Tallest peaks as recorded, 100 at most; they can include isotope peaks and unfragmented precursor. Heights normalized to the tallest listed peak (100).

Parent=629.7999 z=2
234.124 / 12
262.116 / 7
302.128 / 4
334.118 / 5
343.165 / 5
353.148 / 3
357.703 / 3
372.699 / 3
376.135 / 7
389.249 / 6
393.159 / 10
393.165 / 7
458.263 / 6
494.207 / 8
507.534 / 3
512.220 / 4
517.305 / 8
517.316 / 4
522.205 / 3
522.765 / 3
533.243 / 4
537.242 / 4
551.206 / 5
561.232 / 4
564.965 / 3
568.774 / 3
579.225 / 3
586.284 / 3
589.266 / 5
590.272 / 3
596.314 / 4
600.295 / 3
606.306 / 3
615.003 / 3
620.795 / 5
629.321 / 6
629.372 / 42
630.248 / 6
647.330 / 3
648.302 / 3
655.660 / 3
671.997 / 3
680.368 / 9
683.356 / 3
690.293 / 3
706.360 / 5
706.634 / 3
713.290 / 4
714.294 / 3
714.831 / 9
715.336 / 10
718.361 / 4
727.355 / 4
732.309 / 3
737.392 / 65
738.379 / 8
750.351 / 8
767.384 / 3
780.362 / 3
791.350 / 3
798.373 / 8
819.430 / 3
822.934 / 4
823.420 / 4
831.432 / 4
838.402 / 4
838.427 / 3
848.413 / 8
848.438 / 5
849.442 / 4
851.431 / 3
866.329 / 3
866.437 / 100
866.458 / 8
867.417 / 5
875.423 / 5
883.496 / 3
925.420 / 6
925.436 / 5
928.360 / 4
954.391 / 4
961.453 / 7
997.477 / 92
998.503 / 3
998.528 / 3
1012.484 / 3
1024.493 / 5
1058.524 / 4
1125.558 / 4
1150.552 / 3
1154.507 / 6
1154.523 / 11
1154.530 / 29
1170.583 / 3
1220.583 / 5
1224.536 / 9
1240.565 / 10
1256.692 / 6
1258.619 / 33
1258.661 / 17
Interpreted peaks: 389.249 y3+ +TLR | 517.305 y4+ +Q | 680.368 y5+ +Y | 737.392 y6+ +G | 866.437 y7+ +E | 997.477 y8+ +M | 262.116 b2+ +NF | 393.159 b3+ +M | 522.205 b4+ +E | 579.225 b5+ +G | 848.438 y7-H2O+ | 376.135 b3-NH3+ | 234.124 a2+ | 494.207 a4+ | 620.795 p-H2O++ | 849.442 y7-H2O+ isotope
Best match: NFMEGYQTLR (prob. 0.99)
Chemical formula: C55H83N15O17S | Mass error: +3.2 ppm | Share of listed intensity explained: 42% | Backbone bonds with an ion: 6 of 9 | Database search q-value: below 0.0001 | Observed mass: 1257.585 Da

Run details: Biological source: Chryseobacterium nematophagum. Conditions of this sample: material: culture supernatant (secreted proteins); time: overnight culture; extract: TCA precipitation. Digestion protease: trypsin. MS used: timsTOF HT.